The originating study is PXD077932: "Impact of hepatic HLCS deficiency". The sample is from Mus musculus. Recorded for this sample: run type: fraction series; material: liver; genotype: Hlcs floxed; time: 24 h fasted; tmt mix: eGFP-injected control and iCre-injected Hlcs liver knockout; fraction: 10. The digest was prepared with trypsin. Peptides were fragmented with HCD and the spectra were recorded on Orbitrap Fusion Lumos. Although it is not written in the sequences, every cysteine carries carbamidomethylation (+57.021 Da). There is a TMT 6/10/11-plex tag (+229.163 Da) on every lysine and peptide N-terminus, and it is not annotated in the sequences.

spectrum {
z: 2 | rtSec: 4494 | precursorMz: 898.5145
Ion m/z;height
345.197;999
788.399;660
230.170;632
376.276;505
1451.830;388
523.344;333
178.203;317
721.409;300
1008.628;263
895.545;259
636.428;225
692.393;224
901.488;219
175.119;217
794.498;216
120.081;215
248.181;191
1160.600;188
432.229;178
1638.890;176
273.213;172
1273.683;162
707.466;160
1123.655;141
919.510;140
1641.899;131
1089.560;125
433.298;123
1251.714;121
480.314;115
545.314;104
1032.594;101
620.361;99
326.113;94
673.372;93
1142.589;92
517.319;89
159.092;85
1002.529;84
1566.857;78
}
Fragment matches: y1 (376.276), y2 (523.344), y3 (636.428), y4 (707.466), y5 (794.498), y6 (895.545), y7 (1008.628), y8 (1123.655), y9 (1251.714), y11 (1451.830), b1 (345.197), b2 (432.229), b3 (545.314), b4 (673.372), b5 (788.399), b6 (901.488), b7 (1002.529), b8 (1089.560), b9 (1160.600), b10 (1273.683), b9-H2O (1142.589), a3 (517.319), immonium F (120.081), tag ion (230.170)
Leading candidate: N[Deamidated]SIQDITSALFK
Assignment confidence: 0.99
Formula: C75[13C]8H136N16[15N]2O25; Share of listed intensity explained: 72%; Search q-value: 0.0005; Neutral mass: 1795.014 Da; Residues whose order the peaks leave open: none